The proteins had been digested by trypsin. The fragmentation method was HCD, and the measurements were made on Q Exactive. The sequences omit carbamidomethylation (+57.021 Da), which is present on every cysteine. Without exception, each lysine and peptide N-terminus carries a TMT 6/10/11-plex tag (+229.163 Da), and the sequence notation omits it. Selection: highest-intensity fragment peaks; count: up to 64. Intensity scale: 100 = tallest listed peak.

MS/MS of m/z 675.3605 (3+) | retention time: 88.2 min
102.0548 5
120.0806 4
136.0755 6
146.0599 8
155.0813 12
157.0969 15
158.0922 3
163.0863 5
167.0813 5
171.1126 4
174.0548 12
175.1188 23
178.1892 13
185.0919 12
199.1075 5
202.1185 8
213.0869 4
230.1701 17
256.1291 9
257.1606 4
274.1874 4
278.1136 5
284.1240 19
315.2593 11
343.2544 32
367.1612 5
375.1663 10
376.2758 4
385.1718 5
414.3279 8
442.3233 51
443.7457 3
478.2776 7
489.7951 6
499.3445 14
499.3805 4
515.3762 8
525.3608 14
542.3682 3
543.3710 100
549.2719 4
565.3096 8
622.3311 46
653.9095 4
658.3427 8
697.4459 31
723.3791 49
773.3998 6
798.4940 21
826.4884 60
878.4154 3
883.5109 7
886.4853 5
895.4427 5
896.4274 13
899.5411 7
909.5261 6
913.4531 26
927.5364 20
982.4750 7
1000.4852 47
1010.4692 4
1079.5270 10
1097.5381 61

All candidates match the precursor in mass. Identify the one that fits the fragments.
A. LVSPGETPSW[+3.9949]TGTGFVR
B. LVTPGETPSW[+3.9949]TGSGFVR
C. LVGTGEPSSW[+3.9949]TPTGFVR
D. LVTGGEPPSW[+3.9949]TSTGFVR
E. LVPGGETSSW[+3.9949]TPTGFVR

It's B: LVTPGETPSW[+3.9949]TGSGFVR. Series b and y, matched ions: 5 for A, 16 for B, 7 for C, 7 for D and 6 for E.

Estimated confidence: highly likely
Peak labels: Imm-E (102.0548) | Imm-F (120.0806) | internal-PG (155.0813) | internal-PS-CO (157.0969) | y1-NH3 (158.0922) | internal-PS-H2O (167.0813) | internal-TP-CO (171.1126) | y1 (175.1188) | internal-PS (185.0919) | internal-TP (199.1075) | intact tag (230.1701) | internal-TPG (256.1291) | y2-NH3 (257.1606) | y2 (274.1874) | internal-SW[+3.9949] (278.1136) | internal-PGE (284.1240) | a1 (315.2593) | b1 (343.2544) | internal-PSW[+3.9949] (375.1663) | internal-TPGE (385.1718) | a2 (414.3279) | b2 (442.3233) | y4 (478.2776) | a3 (515.3762) | b3-H2O (525.3608) | b3 (543.3710) | y10^2 (549.2719) | y5 (565.3096) | y6 (622.3311) | b5 (697.4459) | y7 (723.3791) | a6 (798.4940) | b6 (826.4884) | y8-H2O (895.4427) | y8-NH3 (896.4274) | a7 (899.5411) | b7-H2O (909.5261) | y8 (913.4531) | b7 (927.5364) | y9-H2O (982.4750) | y9 (1000.4852) | y10-H2O (1079.5270) | y10 (1097.5381)